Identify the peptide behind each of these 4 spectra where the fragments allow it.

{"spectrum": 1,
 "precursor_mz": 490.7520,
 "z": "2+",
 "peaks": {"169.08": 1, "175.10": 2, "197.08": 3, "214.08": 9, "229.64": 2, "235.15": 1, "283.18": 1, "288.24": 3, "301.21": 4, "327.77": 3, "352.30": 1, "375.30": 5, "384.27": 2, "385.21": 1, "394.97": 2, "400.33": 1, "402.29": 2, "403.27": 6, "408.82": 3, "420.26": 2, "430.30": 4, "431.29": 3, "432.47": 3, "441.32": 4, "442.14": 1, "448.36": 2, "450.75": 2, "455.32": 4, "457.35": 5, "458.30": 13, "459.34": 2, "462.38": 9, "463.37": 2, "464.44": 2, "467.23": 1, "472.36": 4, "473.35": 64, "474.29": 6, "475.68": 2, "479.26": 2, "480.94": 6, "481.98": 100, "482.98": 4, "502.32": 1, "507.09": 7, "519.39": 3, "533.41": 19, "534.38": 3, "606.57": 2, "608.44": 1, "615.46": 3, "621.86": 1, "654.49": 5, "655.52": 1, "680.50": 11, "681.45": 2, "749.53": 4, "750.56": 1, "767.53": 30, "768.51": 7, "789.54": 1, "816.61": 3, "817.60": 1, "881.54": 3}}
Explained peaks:
mz,ion
288.24,y2 +LR
462.38,y3 +C(pam)
533.41,y4 +A
680.50,y5 +F
767.53,y6 +S
384.27,y6^2
881.54,y7 +N
441.32,y7^2
214.08,b2 +VN
301.21,b3 +S
448.36,b4 +F
519.39,b5 +A
749.53,y6-18
430.30,b4-18
481.98,precursor-18^2
463.37,y3 iso1
534.38,y4 iso1
681.45,y5 iso1
768.51,y6 iso1
Putative IDs:
1) VNSFAC(pam)LR (prob. 75%)
2) anything else (prob. 25%)
Observed mass: 979.489 Da

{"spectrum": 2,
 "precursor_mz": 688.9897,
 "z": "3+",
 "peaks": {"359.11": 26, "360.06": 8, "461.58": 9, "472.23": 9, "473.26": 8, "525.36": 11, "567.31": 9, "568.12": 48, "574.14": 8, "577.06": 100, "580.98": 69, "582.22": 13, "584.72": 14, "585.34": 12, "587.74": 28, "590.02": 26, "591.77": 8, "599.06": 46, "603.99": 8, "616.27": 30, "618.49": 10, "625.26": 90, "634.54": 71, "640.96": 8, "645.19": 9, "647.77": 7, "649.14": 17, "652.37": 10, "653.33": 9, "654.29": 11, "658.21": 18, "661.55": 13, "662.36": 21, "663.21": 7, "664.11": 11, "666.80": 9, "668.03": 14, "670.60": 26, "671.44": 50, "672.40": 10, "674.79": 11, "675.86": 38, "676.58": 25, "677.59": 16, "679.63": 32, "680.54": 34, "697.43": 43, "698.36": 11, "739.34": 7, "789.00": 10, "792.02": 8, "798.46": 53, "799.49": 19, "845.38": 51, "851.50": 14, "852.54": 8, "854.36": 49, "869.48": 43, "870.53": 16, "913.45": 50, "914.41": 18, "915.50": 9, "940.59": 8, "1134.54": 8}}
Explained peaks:
mz,ion
359.11,y3 +PDK
472.23,y4 +L
697.43,y6 +PQ
798.46,y7 +T
869.48,y8 +A
577.06,y10^2 +PW
664.11,y11^2 +C(pam)
940.59,y16^2
652.37,b6
739.34,b7 +S
913.45,b8 +C(pam)
599.06,b10^2 +PW
634.54,b11^2 +A
854.36,b15^2
851.50,y8-18
1134.54,y10-18
625.26,b11-18^2
675.86,b12-18^2
360.06,y3 iso1
698.36,y6 iso1
799.49,y7 iso1
852.54,y8-18 iso1
870.53,y8 iso1
914.41,b8 iso1
Putative IDs:
1) KGSM(ox)TMSC(pam)PWATPQLPDK (prob. 45%)
2) KGSMTM(ox)SC(pam)PWATPQLPDK (prob. 40%)
3) anything else (prob. 15%)
Too few site-determining ions to place the modification firmly.
Protein match: Monofunctional C1-tetrahydrofolate synthase, mitochondrial (Mthfd1l, Q3V3R1)
Protein positions: 242-259
Observed mass: 2063.947 Da

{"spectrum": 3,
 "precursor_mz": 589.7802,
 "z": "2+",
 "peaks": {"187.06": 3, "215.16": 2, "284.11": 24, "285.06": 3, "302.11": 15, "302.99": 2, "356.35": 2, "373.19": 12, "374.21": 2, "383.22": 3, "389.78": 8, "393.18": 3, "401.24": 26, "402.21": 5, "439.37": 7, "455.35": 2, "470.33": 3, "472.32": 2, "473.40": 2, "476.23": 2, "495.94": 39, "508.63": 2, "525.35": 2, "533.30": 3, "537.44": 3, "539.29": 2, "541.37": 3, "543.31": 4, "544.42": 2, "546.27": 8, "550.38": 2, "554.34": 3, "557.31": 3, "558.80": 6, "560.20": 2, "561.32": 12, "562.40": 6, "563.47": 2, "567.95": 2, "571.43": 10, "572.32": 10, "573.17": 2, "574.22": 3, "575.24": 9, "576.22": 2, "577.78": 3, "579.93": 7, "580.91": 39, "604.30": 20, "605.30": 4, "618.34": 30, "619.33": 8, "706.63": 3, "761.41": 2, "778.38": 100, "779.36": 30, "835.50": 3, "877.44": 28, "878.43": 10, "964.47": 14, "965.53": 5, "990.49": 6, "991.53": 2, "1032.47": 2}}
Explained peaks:
mz,ion
618.34,y5
778.38,y6 +C(cam)
389.78,y6^2
877.44,y7 +V
439.37,y7^2
990.49,y8 +L
495.94,y8^2
546.27,y9^2 +T
302.11,b3 +STL
401.24,b4 +V
561.32,b5 +C(cam)
1032.47,b9
761.41,y6-17
284.11,b3-18
383.22,b4-18
543.31,b5-18
373.19,a4
533.30,a5
580.91,precursor-18^2
402.21,b4 iso1
544.42,b5-18 iso1
562.40,b5 iso1
619.33,y5 iso1
779.36,y6 iso1
878.43,y7 iso1
991.53,y8 iso1
Putative IDs:
1) STLVC(cam)PEC(pam)AK (prob. 70%)
2) anything else (prob. 30%)
Observed mass: 1177.546 Da

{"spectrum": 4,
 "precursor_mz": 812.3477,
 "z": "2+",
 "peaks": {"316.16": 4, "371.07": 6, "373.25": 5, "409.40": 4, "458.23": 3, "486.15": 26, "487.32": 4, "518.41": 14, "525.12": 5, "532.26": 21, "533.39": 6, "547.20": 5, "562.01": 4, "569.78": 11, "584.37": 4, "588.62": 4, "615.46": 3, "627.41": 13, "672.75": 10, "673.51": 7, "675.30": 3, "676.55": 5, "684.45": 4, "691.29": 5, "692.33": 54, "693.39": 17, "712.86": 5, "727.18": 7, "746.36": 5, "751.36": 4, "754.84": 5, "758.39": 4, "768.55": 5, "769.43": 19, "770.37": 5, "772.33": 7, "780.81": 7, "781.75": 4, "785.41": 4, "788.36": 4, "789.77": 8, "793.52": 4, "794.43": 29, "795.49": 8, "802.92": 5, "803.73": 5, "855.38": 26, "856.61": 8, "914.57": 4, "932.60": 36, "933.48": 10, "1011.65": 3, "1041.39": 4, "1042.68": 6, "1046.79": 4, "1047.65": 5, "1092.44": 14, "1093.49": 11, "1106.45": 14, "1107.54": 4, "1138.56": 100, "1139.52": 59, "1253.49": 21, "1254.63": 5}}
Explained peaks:
mz,ion
532.26,y4
692.33,y5 +C(cam)
855.38,y6 +Y
1041.39,y7 +W
1138.56,y8 +P
569.78,y8^2
1253.49,y9 +D
627.41,y9^2
486.15,b5
769.43,b7 +PW
932.60,b8 +Y
1092.44,b9 +C(cam)
675.30,y5-17
751.36,b7-18
458.23,a5
487.32,b5 iso1
533.39,y4 iso1
693.39,y5 iso1
770.37,b7 iso1
933.48,b8 iso1
1093.49,b9 iso1
1139.52,y8 iso1
1254.63,y9 iso1
Putative IDs:
1) LGAEDPWYC(cam)PNC(pam)K (prob. 70%)
2) anything else (prob. 30%)
Observed mass: 1622.681 Da

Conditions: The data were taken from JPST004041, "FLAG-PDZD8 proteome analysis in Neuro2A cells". Taxonomy: Mus musculus. Anti-FLAG immunopurification from whole cell extracts, SDS-PAGE with silver staining, shotgun LC-MS/MS on an LTQ Orbitrap. Digestion was done with trypsin. The measurements were made on LTQ Orbitrap. Fragment tolerance: 0.5 m/z.